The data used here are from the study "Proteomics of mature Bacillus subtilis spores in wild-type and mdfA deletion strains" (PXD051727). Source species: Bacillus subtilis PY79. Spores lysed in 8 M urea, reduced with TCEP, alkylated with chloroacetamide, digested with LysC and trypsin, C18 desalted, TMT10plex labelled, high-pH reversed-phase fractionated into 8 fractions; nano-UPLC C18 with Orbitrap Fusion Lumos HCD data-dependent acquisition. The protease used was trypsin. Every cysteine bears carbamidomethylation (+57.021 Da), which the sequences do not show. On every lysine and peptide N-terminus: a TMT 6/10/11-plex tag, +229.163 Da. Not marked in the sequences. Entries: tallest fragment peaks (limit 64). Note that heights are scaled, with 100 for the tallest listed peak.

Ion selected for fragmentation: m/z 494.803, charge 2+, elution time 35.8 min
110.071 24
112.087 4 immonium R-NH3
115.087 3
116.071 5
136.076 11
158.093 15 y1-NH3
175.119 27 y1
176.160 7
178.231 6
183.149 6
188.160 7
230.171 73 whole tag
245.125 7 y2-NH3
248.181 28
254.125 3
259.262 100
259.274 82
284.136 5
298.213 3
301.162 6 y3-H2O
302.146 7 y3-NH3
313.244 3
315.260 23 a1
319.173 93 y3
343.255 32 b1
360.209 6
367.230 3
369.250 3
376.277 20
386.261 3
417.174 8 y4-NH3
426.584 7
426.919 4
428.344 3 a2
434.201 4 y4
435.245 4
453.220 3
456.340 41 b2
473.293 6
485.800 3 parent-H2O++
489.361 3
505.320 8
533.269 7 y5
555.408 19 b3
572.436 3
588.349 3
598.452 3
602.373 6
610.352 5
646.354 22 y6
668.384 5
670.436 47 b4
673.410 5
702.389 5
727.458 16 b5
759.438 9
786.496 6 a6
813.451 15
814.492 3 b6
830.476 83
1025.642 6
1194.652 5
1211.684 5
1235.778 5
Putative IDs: {"ILVDGSR": 0.99}
Cleavages seen: 6 of 6
Protein: Small ribosomal subunit protein uS4 (rpsD, P21466)
Location: 119-125
Protein's organism: Bacillus subtilis
Observed mass: 987.591 Da
Termini: one end was not made by the enzyme
Stretches of unproven order: none